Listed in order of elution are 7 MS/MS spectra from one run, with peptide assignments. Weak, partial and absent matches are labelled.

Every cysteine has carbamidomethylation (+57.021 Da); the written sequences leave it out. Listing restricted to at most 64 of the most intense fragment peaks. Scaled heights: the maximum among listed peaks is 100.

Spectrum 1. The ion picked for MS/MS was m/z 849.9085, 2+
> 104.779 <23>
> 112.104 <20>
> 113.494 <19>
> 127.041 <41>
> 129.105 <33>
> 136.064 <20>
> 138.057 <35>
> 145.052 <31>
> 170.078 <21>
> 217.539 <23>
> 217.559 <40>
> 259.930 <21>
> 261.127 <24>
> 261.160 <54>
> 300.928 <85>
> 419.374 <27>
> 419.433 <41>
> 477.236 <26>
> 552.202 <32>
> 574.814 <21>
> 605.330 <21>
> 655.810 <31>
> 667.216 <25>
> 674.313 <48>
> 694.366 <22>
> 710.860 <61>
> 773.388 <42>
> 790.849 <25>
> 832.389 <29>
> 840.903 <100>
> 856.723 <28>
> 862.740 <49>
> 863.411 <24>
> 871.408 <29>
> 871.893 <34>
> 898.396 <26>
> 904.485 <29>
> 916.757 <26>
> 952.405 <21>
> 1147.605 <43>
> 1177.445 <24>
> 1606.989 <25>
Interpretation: YDGTN(deam)DKGELKSENK
Confidence: very likely, 90%
Runners-up: YDGTN(deam)DKGEIKSENK [long shot, 10%]
Mass alone cannot separate the I and L versions.
Order not shown by the fragments: Y1-D2, G3-N5, D6-K7, G8-L10, S12-E13, N14-K15
Interpreted peaks for the first candidate:
129.105  y1-H2O+
261.160  y2+
477.236  y4+
552.202  b5+
605.330  y5+
710.860  y13++
840.903  prec-H2O++
904.485  y8+
1147.605  y10+

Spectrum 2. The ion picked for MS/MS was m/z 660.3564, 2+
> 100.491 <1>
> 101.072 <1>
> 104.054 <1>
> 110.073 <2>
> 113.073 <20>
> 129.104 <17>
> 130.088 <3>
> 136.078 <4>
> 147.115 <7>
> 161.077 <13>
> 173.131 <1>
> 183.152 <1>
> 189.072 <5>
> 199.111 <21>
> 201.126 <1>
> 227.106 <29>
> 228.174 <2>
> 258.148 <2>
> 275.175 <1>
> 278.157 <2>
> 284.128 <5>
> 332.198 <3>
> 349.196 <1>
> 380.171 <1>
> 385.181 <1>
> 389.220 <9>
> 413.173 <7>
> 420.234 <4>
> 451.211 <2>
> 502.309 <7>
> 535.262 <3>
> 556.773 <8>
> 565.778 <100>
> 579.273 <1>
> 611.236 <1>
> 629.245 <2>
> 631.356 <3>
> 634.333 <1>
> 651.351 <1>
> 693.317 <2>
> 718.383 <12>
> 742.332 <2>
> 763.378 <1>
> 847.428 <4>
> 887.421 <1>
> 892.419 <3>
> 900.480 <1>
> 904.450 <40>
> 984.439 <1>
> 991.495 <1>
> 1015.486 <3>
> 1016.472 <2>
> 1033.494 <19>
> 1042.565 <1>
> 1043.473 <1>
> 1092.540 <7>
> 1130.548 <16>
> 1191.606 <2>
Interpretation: KVTVEEVN(deam)AAMK
Confidence: very likely, 90%
Order not shown by the fragments: none
Interpreted peaks:
104.054  imm M
129.104  y1-H2O+
130.088  y1-NH3+
147.115  y1+
228.174  b2+
278.157  y2+
349.196  y3+
420.234  y4+
535.262  y5+
634.333  y6+
651.351  prec-H2O++
763.378  y7+
892.419  y8+
900.480  b8+
991.495  y9+
1042.565  b10+
1092.540  y10+
1191.606  y11+

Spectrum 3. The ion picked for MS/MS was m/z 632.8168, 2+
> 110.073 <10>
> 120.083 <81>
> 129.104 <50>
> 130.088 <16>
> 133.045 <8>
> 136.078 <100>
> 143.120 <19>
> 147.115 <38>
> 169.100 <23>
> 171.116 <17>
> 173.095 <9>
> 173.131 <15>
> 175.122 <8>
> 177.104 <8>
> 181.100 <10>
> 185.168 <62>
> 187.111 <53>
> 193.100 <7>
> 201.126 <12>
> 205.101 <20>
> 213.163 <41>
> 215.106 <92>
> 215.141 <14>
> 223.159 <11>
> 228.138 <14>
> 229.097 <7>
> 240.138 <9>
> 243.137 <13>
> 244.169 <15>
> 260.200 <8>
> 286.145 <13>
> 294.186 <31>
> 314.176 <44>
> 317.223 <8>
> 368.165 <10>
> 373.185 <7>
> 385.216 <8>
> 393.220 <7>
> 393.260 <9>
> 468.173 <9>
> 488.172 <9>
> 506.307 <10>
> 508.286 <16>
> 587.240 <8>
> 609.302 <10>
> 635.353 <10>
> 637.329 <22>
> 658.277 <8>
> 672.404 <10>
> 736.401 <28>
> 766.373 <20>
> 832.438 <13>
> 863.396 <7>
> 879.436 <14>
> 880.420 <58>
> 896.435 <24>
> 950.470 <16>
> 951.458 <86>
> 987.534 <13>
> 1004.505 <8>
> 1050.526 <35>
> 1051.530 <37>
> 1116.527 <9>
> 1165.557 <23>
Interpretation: VDVANQ(deam)EDVFK
Confidence: very likely, 90%
Runners-up: VDVAN(deam)QEDVFK [long shot, 10%]
Same sequence; the site is what is uncertain.
Order not shown by the fragments: none
Interpreted peaks for the first candidate:
120.083  imm F
129.104  y1-H2O+
130.088  y1-NH3+
143.120  int. VA-CO
147.115  y1+
171.116  int. VA
187.111  a2+
215.106  b2+
286.145  int. DVA
294.186  y2+
314.176  b3+
385.216  b4+
393.260  y3+
488.172  int. NQ(deam)ED
508.286  y4+
637.329  y5+
766.373  y6+
863.396  y7-NH3+
880.420  y7+
951.458  y8+
1050.526  y9+
1051.530  y9+ isotope
1165.557  y10+

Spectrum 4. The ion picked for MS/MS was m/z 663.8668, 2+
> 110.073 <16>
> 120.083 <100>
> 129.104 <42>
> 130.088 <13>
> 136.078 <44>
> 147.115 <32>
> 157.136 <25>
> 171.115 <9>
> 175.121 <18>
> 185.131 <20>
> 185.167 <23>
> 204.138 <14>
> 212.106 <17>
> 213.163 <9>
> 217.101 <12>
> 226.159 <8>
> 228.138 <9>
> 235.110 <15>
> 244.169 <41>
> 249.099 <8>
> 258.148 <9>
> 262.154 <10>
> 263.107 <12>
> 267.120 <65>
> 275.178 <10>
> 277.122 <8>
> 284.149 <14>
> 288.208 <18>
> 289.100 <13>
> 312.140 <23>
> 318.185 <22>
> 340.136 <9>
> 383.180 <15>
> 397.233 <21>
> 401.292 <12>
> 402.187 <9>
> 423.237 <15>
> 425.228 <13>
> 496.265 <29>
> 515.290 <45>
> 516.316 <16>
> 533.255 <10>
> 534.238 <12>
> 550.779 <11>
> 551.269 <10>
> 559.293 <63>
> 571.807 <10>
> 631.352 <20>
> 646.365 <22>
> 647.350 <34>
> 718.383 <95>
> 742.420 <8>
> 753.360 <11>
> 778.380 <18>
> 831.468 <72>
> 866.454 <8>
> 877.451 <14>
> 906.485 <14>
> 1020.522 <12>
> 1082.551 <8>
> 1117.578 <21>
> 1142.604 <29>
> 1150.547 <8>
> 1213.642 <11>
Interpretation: CQLVHFSPLPK with an M+1 precursor
Confidence: long shot, 25%
Runners-up: other [likely, 75%]
Interpreted peaks:
110.073  imm H
120.083  imm F
129.104  y1-H2O+
130.088  y1-NH3+
147.115  y1+
226.159  y2-H2O+
244.169  y2+
289.100  b2+
402.187  b3+
1082.551  b9+

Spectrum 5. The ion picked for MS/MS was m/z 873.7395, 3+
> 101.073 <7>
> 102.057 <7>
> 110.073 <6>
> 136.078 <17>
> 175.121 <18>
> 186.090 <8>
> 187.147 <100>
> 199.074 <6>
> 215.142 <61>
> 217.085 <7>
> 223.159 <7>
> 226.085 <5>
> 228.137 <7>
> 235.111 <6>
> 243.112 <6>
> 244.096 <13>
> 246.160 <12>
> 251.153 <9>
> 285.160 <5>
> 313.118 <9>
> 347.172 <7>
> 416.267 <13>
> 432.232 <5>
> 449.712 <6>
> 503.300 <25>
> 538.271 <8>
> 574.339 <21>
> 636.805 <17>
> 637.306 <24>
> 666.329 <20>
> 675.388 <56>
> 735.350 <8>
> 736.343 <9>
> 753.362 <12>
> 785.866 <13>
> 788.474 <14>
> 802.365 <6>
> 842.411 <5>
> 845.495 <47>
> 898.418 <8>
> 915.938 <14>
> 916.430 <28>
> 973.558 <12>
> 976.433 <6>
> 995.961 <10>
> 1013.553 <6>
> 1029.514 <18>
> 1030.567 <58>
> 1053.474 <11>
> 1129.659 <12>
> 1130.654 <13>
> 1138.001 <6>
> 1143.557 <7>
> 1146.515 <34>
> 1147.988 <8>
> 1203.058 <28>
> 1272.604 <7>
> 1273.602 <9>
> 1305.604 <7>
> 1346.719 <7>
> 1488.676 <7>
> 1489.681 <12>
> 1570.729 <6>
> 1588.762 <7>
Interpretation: TIIGEDCFIGAHSEINNCQIGDR
Confidence: very likely, 90%
Order not shown by the fragments: T1-I2, G4-E5, G10-H12, S13-I15, N16-I20, G21-D22
Interpreted peaks:
101.073  imm Q
102.057  imm E
110.073  imm H
175.121  y1+
187.147  a2+
215.142  b2+
347.172  y3+
785.866  y14++
802.365  y21+++
842.411  y15++
915.938  y16++
976.433  y8+
995.961  y17++
1053.474  y18++
1138.001  y20-NH3++
1146.515  y20++
1203.058  y21++
1305.604  y11+
1570.729  y14+

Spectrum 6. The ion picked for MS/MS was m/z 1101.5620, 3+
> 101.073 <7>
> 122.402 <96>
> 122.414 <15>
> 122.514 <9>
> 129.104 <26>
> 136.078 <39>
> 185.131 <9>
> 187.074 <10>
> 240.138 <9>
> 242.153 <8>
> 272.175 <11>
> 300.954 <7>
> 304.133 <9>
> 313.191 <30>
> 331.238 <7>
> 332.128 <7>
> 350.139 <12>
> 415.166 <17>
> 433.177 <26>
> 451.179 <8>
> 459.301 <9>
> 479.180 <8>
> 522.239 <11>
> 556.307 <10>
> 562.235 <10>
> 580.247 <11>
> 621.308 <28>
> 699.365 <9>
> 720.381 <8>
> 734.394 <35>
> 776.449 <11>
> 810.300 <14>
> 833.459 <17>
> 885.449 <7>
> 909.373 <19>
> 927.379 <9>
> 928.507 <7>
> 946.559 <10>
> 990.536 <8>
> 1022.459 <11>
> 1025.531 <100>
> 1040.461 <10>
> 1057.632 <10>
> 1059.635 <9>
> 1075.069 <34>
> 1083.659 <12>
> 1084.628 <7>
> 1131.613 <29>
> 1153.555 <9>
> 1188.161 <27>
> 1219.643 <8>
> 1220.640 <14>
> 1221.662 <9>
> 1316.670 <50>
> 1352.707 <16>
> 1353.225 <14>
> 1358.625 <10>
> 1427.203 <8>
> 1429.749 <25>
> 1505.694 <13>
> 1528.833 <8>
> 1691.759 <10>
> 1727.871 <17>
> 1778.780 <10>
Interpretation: EGYTFDDVLLVPAESHVLPNDVDMSVQLAK with an M+1 precursor
Confidence: near certain, 99%
Order not shown by the fragments: E1-G2, D6-V8, P12-S15, P19-D21, V22-D23, M24-V26, L28-K30
Interpreted peaks:
101.073  imm Q
129.104  y1-H2O+
136.078  imm Y
185.131  int. LA
187.074  b2+
242.153  int. QL
313.191  int. QLA
331.238  y3+
332.128  b3-H2O+
350.139  b3+
433.177  b4-H2O+
451.179  b4+
459.301  y4+
479.180  int. TFDD
522.239  int. PAESH
580.247  b5-H2O+
621.308  int. PAESHV
776.449  y7+
810.300  b7-H2O+
833.459  y15++
909.373  b8-H2O+
927.379  b8+
990.536  y9+
1022.459  b9-H2O+
1025.531  y19++
1040.461  b9+
1075.069  y20++
1131.613  y21++
1153.555  b10+
1188.161  y22++
1316.670  y12+
1352.707  y25++
1429.749  y13+
1528.833  y14+

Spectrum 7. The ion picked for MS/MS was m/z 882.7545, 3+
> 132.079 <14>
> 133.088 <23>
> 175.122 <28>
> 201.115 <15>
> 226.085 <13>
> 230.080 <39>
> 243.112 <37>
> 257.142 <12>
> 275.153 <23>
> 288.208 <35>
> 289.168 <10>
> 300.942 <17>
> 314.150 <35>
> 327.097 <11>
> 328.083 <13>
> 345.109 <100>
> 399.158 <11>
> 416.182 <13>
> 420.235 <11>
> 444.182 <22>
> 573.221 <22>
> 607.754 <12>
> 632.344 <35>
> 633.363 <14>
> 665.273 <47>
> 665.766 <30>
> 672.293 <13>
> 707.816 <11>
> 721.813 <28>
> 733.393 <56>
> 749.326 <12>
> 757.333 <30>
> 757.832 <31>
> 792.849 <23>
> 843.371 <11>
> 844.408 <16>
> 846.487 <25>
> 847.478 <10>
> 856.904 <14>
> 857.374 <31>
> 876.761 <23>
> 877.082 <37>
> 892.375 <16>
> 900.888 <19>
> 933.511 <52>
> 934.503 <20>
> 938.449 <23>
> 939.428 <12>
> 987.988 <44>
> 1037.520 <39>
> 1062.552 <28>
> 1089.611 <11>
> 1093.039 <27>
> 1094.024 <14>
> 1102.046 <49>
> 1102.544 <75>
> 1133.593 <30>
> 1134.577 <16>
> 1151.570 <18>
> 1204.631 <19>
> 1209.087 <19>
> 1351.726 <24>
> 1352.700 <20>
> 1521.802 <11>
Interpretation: DNDVEVVYLEDLAAESLTSQELR with a calcium ion in place of two protons (+37.947 Da); the site is not settled
Confidence: very likely, 90%
Interpreted peaks:
175.122  y1+
230.080  b2+
288.208  y2+
327.097  b3-H2O+
328.083  b3-NH3+
345.109  b3+
416.182  a4+
444.182  b4+
573.221  b5+
632.344  y5+
672.293  b6+
733.393  y6+
844.408  y22+++
846.487  y7+
856.904  y15++
876.761  prec-H2O+++
877.082  prec-NH3+++
933.511  y8+
938.449  y16++
987.988  y17++
1037.520  y18++
1062.552  y9+
1093.039  y19-H2O++
1102.046  y19++
1102.544  y19++ isotope
1133.593  y10+
1151.570  y20++
1204.631  y11+
1209.087  y21++

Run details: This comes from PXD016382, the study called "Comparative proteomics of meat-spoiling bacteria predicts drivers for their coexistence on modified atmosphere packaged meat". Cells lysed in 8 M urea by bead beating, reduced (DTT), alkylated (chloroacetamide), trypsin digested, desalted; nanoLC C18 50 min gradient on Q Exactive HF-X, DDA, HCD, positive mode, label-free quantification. Sample details: material: bacterial cells; medium: meat simulation medium; time: exponential growth phase. The enzyme used for digestion was trypsin. MS2 spectra: HCD, acquired on Q Exactive HF-X.